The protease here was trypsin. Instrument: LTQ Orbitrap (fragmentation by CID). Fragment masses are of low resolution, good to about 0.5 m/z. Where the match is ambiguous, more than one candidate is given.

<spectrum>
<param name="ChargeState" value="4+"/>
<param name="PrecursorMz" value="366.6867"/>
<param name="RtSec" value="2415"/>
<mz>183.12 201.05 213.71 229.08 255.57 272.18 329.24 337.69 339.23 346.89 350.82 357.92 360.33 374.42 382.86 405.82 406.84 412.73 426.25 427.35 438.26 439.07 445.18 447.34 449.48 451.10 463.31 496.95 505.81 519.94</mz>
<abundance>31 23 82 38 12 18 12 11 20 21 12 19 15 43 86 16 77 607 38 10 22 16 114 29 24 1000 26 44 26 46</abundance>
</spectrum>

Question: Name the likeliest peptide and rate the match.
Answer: LDDKVESGGHPGPR 99%

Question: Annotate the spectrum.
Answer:
a2 201.05
y4²⁺ 213.71
b2 229.08
y8²⁺ 382.86
y12³⁺ 412.73
y4 426.25
y4 13C 427.35
y13-H2O³⁺ 445.18
y9²⁺ 447.34
b9²⁺ or y13³⁺ 451.10
y10²⁺ 496.95
b10²⁺ 519.94

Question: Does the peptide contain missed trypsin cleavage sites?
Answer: 1, after K4.

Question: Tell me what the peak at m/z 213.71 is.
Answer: m/z 213.71 = y4²⁺; the last 4 residues (PGPR), charge 2+.

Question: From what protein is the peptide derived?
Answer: Nitrile-specifier protein 5 (KIW84_010205, A0A9D4YJB3, Pisum sativum), residues 272 to 285.